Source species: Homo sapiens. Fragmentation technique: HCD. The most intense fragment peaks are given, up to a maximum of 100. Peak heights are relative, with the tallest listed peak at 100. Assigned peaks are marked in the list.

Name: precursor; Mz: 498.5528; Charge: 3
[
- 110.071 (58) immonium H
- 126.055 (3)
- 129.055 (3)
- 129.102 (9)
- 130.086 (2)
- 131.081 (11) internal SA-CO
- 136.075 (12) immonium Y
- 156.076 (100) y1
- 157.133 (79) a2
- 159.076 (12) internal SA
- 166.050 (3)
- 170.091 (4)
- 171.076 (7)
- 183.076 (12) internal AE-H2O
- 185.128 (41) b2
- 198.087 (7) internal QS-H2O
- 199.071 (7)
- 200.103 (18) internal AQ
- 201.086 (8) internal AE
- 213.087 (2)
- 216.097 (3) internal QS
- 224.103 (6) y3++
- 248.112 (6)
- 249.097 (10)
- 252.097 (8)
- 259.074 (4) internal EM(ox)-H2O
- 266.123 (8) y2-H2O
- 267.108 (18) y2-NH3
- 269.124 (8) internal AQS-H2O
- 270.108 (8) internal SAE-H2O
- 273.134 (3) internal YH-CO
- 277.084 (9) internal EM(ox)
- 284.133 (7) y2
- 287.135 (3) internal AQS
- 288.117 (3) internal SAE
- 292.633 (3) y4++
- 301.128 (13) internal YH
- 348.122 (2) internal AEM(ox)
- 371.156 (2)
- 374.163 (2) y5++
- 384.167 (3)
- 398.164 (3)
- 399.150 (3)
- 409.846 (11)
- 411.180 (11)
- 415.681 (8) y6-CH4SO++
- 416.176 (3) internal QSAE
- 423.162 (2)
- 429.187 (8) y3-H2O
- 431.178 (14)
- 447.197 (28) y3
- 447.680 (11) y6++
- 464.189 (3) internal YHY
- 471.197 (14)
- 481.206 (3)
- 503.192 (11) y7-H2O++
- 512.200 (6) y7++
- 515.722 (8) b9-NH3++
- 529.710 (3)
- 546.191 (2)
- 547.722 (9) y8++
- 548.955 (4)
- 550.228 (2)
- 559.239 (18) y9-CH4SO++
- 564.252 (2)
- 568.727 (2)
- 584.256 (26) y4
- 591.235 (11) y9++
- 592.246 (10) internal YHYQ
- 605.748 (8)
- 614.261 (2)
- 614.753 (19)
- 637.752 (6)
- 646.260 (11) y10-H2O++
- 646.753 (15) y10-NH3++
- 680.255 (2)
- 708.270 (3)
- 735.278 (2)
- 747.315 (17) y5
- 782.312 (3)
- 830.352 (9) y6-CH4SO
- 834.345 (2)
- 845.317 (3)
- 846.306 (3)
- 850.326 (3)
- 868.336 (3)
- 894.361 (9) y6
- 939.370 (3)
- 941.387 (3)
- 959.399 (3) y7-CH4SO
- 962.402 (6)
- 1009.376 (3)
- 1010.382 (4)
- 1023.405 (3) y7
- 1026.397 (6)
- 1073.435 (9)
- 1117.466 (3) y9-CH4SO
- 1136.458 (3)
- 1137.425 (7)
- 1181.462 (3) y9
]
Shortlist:
1. LAQSAEM(ox)YHYQH: very strong, 99%
Mods: oxidation on M7 | Theoretical neutral mass: 1492.6405 Da | Precursor error: -2.6 ppm | Matched intensity: 73% | Neutral mass: 1492.637 Da